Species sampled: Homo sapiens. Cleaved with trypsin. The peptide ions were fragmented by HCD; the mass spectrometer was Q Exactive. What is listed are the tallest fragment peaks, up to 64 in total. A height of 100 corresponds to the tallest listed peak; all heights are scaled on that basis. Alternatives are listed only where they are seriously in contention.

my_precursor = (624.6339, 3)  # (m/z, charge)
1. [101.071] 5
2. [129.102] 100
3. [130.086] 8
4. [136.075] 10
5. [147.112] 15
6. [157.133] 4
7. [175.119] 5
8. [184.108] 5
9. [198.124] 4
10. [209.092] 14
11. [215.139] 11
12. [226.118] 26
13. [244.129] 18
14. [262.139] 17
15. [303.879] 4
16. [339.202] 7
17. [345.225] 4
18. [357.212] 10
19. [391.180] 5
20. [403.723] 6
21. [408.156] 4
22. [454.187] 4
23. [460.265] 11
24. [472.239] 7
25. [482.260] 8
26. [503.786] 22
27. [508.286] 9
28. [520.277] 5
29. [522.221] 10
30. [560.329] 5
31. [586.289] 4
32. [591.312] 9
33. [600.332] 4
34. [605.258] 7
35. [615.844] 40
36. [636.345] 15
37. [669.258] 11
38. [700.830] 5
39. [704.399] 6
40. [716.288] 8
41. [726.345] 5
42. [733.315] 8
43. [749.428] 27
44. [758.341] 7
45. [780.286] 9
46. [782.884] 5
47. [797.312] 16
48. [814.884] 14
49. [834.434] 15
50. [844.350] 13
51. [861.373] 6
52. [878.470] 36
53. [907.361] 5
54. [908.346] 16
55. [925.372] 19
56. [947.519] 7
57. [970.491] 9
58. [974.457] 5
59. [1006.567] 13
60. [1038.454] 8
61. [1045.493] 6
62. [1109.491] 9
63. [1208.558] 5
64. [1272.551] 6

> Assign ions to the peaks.
  147.112 y1 +K
  262.139 y2 +D
  391.180 y3 +E
  522.221 y4 +M
  669.258 y5 +M(ox)
  797.312 y6 +Q
  925.372 y7 +Q
  1038.454 y8 +I
  1109.491 y9 +A
  1272.551 y10 +Y
  700.830 y11 2+ +K
  758.341 y12 2+ +D
  814.884 y13 2+ +L
  586.289 y14 3+ +K
  244.129 b2 +DK
  357.212 b3 +L
  472.239 b4 +D
  600.332 b5 +K
  834.434 b7 +YA
  947.519 b8 +I
  129.102 y1-H2O
  130.086 y1-NH3
  605.258 y5-CH4SO
  733.315 y6-CH4SO
  780.286 y6-NH3
  861.373 y7-CH4SO
  907.361 y7-H2O
  908.346 y7-NH3
  454.187 y7-H2O 2+
  974.457 y8-CH4SO
  1045.493 y9-CH4SO
  1208.558 y10-CH4SO
  726.345 y12-CH4SO 2+
  782.884 y13-CH4SO 2+
  226.118 b2-H2O
  339.202 b3-H2O
  520.277 int LDKY
  101.071 immonium Q
  136.075 immonium Y

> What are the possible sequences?
1. DKLDKYAIQQM(ox)MEDK [0.90]
2. DKLDKYAIQQMM(ox)EDK [0.10]
Likely interfering peptide: ELKEIQYGIR, charge 2, m/z 624.85; its peaks: y1 175.119, y3 345.225, y4 508.286, y5 636.345, y6 749.428, y7 878.470, y8 1006.567